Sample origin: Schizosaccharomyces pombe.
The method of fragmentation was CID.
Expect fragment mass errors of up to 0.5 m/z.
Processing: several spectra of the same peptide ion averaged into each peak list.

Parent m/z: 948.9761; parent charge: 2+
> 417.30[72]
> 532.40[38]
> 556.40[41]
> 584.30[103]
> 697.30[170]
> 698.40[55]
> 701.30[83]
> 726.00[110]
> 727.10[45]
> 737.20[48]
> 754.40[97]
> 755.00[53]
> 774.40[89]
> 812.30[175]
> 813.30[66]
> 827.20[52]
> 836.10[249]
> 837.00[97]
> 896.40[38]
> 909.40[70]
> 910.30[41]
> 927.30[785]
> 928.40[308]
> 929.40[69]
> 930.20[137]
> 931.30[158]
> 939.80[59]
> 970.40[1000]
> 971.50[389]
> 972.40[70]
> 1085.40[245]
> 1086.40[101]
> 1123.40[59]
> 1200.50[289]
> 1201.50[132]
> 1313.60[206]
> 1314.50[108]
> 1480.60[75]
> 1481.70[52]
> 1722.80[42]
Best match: ILYGHLDDPVNQDIER (almost certain, 99%)
Modifications: none | Formula: C83H129N23O28 | Intensity explained: 85% | Source protein: Aconitate hydratase, mitochondrial (SPAC24C9.06c, O13966) | Location: 76-91 | Taxon: Schizosaccharomyces pombe
Peak assignments:
| m/z | ion |
|---|---|
| 417.30 | y3 |
| 774.40 | y6 |
| 970.40 | y8 |
| 1085.40 | y9 |
| 1200.50 | y10 |
| 1313.60 | y11 |
| 726.00 | y12^2 |
| 754.40 | y13^2 |
| 836.10 | y14^2 |
| 584.30 | b5 |
| 697.30 | b6 |
| 812.30 | b7 |
| 927.30 | b8 |
| 1123.40 | b10 |
| 1480.60 | b13 |
| 1722.80 | b15 |
| 909.40 | b8-H2O |
| 939.80 | parent-H2O^2 |
| 698.40 | b6 iso1 |
| 813.30 | b7 iso1 |
| 910.30 | b8-H2O iso1 |
| 928.40 | b8 iso1 |
| 971.50 | y8 iso1 |
| 1086.40 | y9 iso1 |
| 1201.50 | y10 iso1 |
| 1314.50 | y11 iso1 |
| 1481.70 | b13 iso1 |